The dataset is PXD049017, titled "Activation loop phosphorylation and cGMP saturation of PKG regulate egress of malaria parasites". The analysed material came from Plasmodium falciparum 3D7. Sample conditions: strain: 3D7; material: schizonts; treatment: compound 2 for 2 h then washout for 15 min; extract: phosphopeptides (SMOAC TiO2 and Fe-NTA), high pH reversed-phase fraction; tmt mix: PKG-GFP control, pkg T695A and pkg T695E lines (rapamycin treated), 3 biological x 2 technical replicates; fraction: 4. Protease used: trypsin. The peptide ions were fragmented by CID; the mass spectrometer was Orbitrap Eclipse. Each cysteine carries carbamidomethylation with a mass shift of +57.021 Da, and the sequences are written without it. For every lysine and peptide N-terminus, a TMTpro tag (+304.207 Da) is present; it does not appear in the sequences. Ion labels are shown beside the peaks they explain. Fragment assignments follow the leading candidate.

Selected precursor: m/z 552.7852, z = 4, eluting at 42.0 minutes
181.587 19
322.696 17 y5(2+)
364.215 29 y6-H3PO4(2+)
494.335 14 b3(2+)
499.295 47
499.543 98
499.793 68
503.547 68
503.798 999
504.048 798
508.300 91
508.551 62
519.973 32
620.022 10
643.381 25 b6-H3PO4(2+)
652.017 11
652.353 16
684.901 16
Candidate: KLHS(+79.97)NDT(+79.97)EALRR
Match probability: 0.90
Modifications: phosphorylation on S4 and phosphorylation on T7
Elemental formula: C75[13C]14H154N24[15N]4O32P2
Matched intensity: 3%
Bonds covered: 2 of 11
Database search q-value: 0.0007
From protein: Uncharacterized protein (PF3D7_0724100, Q8IBL1)
Neutral mass: 2207.112 Da